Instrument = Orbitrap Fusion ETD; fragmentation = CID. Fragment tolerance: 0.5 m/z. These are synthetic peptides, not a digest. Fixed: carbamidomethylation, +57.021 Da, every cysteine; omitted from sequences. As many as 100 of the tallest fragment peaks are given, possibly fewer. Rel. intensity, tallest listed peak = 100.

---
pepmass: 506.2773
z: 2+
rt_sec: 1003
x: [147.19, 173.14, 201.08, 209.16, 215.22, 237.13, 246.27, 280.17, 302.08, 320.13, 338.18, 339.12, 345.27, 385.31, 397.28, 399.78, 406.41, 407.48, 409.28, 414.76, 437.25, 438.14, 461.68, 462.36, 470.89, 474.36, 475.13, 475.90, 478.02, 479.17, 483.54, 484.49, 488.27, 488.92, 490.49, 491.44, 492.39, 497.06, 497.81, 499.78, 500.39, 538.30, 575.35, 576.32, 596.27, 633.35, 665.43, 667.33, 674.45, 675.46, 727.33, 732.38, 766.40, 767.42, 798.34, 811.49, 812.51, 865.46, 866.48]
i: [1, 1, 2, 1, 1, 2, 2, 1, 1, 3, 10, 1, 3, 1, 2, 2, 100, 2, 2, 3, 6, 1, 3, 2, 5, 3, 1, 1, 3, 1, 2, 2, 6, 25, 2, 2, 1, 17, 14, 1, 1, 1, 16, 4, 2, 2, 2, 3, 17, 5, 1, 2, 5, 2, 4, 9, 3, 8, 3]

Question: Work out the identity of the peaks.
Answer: 345.27: y3 +VVK, 474.36: y4 +E, 575.35: y5 +T, 674.45: y6 +V, 811.49: y7 +H, 406.41: y7(2+), 470.89: y8(2+) +E, 338.18: b3 +AEH, 437.25: b4 +V, 667.33: b6 +TE, 766.40: b7 +V, 865.46: b8 +V, 320.13: b3-18, 409.28: a4, 497.06: precursor-18(2+), 438.14: b4 13C, 576.32: y5 13C, 675.46: y6 13C, 767.42: b7 13C, 812.51: y7 13C, 866.48: b8 13C

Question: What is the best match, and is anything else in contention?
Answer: AEHVTEVVK (99%)

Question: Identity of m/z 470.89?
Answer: Ion y8(2+) is the peak at m/z 470.89: the last 8 residues (EHVTEVVK), charge 2+.

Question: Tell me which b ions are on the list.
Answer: b3, b4, b6, b7 and b8.